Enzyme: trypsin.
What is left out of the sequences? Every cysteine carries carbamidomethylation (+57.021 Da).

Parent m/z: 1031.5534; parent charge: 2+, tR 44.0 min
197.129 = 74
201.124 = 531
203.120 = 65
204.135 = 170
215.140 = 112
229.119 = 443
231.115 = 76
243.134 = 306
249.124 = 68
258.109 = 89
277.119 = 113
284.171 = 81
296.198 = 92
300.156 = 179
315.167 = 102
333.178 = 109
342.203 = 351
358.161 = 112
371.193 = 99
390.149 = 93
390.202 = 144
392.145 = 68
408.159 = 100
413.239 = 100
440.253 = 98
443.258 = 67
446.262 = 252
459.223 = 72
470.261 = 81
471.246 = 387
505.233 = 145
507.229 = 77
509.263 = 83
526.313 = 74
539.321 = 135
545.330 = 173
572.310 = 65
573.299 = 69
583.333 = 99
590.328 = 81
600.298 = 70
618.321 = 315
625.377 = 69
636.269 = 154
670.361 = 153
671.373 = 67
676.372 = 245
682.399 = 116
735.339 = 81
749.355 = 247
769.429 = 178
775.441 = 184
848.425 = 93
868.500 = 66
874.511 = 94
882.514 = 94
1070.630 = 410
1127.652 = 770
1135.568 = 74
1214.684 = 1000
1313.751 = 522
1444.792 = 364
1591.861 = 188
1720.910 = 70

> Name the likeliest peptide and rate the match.
DLIEFMVSGPVVVMVLEGK
How sure: high

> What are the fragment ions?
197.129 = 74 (internal-PV)
201.124 = 531 (a2)
203.120 = 65 (internal-MV-CO)
204.135 = 170 (y2)
215.140 = 112 (internal-IE-CO)
229.119 = 443 (b2)
231.115 = 76 (internal-MV)
243.134 = 306 (internal-IE)
249.124 = 68 (internal-EF-CO)
258.109 = 89 (?)
277.119 = 113 (internal-EF)
284.171 = 81 (?)
296.198 = 92 (internal-PVV)
300.156 = 179 (internal-LEG)
315.167 = 102 (y3-H2O)
333.178 = 109 (y3)
342.203 = 351 (b3)
358.161 = 112 (?)
371.193 = 99 (?)
390.149 = 93 (internal-EFM-H2O)
390.202 = 144 (internal-IEF)
392.145 = 68 (?)
408.159 = 100 (internal-EFM)
413.239 = 100 (?)
440.253 = 98 (?)
443.258 = 67 (?)
446.262 = 252 (y4)
459.223 = 72 (?)
470.261 = 81 (?)
471.246 = 387 (b4)
505.233 = 145 (?)
507.229 = 77 (internal-EFMV)
509.263 = 83 (?)
526.313 = 74 (?)
539.321 = 135 (?)
545.330 = 173 (y5)
572.310 = 65 (?)
573.299 = 69 (?)
583.333 = 99 (?)
590.328 = 81 (?)
600.298 = 70 (?)
618.321 = 315 (b5)
625.377 = 69 (internal-PVVVMV)
636.269 = 154 (?)
670.361 = 153 (?)
671.373 = 67 (?)
676.372 = 245 (y6)
682.399 = 116 (?)
735.339 = 81 (?)
749.355 = 247 (b6)
769.429 = 178 (?)
775.441 = 184 (y7)
848.425 = 93 (b7)
868.500 = 66 (?)
874.511 = 94 (y8)
882.514 = 94 (?)
1070.630 = 410 (y10)
1127.652 = 770 (y11)
1135.568 = 74 (?)
1214.684 = 1000 (y12)
1313.751 = 522 (y13)
1444.792 = 364 (y14)
1591.861 = 188 (y15)
1720.910 = 70 (y16)